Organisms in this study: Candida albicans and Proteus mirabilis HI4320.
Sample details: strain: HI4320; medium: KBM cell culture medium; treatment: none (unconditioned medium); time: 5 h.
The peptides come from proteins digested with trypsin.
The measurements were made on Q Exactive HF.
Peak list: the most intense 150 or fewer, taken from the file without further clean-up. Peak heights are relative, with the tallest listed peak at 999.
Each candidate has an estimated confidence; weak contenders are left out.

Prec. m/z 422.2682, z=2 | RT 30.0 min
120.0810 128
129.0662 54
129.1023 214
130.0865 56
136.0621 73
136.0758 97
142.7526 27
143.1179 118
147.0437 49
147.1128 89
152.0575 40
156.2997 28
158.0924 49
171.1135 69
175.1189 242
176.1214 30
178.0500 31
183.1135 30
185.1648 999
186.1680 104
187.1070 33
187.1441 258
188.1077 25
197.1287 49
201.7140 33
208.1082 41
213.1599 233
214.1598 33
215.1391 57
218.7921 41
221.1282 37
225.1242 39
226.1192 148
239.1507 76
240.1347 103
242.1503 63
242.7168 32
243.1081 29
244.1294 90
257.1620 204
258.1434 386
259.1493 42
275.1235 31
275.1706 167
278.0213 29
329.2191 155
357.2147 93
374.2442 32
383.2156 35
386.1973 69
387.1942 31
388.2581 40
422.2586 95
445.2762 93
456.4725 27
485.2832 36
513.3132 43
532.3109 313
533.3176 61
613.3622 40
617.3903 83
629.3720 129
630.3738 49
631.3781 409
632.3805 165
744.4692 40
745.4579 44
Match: VIVSGLQK
Confidence: 0.99
Monoisotopic mass: 842.5226 Da; Precursor error: -0.8 ppm; Intensity explained: 62%; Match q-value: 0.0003; Residues the ladder does not order: none
Annotated peaks: 129.1023 = y1-18, 130.0865 = y1-17, 143.1179 = int(GL-28), 147.1128 = y1, 171.1135 = int(GL), 185.1648 = a2, 186.1680 = a2+i, 187.1070 = int(VS), 213.1599 = b2, 226.1192 = int(VSG-18), 242.1503 = int(LQ), 244.1294 = int(VSG), 257.1620 = y2-18, 258.1434 = y2-17, 259.1493 = y2-17+i, 275.1706 = y2, 357.2147 = int(IVSG), 388.2581 = y3, 445.2762 = y4, 532.3109 = y5, 533.3176 = y5+i, 613.3622 = y6-18, 631.3781 = y6, 632.3805 = y6+i, 744.4692 = y7